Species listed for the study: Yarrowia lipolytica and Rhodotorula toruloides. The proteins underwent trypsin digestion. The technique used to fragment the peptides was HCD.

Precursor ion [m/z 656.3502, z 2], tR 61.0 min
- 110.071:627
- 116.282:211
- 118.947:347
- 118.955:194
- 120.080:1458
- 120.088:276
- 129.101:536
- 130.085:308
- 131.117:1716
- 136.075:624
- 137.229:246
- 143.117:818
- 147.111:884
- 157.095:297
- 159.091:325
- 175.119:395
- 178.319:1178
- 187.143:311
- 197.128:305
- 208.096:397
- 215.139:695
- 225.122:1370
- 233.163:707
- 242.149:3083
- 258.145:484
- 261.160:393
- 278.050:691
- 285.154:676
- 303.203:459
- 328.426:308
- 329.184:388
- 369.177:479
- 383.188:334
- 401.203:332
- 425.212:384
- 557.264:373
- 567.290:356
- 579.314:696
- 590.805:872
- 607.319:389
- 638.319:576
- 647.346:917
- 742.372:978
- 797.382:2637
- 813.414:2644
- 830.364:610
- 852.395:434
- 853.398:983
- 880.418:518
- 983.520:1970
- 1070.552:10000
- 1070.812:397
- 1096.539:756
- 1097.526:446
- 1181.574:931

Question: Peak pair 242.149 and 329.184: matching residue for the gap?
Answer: The match is serine (S): gap 87.035, residue mass 87.032.

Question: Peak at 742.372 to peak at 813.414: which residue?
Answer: Taking the difference yields 71.042, in agreement with alanine (A), residue mass 71.037.

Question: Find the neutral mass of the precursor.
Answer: The calculation (m/z − 1.00728) × 2 returns 1310.686 Da.

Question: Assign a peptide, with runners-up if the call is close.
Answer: LQSGIAYFEGVK
Posterior probability: 0.99

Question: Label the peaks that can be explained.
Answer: y1 = 147.111, y3 = 303.203, y5 = 579.314, y6 = 742.372, y7 = 813.414, y9 = 983.520, y10 = 1070.552, b2 = 242.149, b3 = 329.184, y1-H2O = 129.101, y1-NH3 = 130.085, y11-NH3 = 1181.574, y11-H2O++ = 590.805, b2-NH3 = 225.122, b4-NH3 = 369.177, parent-H2O++ = 647.346, internal SGI = 258.145, imm(F) = 120.080, imm(Y) = 136.075